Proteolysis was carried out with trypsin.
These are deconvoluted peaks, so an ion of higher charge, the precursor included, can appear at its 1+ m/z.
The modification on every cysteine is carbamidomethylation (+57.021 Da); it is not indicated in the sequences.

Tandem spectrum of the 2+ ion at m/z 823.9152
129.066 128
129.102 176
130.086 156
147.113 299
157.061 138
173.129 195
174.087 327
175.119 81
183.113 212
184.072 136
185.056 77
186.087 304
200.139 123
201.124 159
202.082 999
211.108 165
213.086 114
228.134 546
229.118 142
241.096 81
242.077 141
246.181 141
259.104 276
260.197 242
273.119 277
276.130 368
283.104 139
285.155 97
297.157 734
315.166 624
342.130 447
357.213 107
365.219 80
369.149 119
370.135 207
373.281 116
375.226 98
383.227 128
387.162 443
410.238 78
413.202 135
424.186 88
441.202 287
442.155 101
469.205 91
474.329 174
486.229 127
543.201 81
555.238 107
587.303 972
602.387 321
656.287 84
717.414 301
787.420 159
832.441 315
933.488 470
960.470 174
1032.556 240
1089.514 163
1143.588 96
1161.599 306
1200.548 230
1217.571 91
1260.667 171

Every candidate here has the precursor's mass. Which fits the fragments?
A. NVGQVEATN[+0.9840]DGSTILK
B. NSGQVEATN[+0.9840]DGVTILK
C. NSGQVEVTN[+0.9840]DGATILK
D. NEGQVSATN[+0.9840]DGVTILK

C = NSGQVEVTN[+0.9840]DGATILK.

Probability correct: 99%
What each peak is: 129.07 internal-GA | 129.10 y1-18 | 130.09 y1-17 | 147.11 y1 | 173.13 internal-VT-28 | 174.09 a2 | 183.11 internal-VT-18 | 184.07 b2-18 | 185.06 b2-17 | 186.09 internal-GQ | 200.14 internal-QV-28 | 201.12 internal-VT | 202.08 b2 | 211.11 internal-VE-18 | 228.13 internal-QV | 229.12 internal-VE | 241.10 b3-18 | 242.08 b3-17 | 259.10 b3 | 260.20 y2 | 273.12 internal-SGQ | 285.16 internal-GQV | 369.15 b4-18 | 370.14 b4-17 | 373.28 y3 | 387.16 b4 | 469.21 b5-17 | 474.33 y4 | 486.23 b5 | 602.39 y6 | 717.41 y7 | 832.44 y8 | 933.49 y9 | 1032.56 y10 | 1143.59 y11-18 | 1161.60 y11 | 1260.67 y12